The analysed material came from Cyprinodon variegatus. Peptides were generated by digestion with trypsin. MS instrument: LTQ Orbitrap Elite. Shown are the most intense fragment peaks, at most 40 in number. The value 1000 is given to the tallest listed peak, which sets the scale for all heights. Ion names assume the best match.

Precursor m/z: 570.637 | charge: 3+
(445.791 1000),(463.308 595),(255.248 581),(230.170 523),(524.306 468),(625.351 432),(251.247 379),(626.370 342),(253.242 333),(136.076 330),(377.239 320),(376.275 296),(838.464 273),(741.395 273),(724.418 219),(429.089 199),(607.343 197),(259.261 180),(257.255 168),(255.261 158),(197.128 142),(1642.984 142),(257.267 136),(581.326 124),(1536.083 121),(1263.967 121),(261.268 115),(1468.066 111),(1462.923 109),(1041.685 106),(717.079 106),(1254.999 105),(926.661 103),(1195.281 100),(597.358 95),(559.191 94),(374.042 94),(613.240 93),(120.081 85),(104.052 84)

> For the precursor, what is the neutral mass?
Using (m/z − 1.00728) × 3, the mass is 1708.889 Da.

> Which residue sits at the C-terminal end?
The residue is lysine (K).

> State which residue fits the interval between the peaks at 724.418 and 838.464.
Gap of 114.046 observed, consistent with residue mass 114.043 for asparagine (N).

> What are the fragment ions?
104.05 [immonium M] | 120.08 [immonium F] | 136.08 [immonium Y] | 230.17 [intact tag] | 376.28 [y1+] | 377.24 [b1+] | 463.31 [y2+] | 524.31 [b2+] | 597.36 [a3+] | 607.34 [b3-H2O+] | 625.35 [b3+] | 626.37 [y3+] | 724.42 [b4+] | 741.40 [y4+] | 838.46 [b5+]

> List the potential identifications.
1. [TMT6plex]-FFTVNMDYSK[TMT6plex], probability 0.99

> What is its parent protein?
Cytochrome c oxidase subunit NDUFA4 (A0A3Q2DK13), residues 79 to 88.

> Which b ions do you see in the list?
b1, b2, b3, b4 and b5.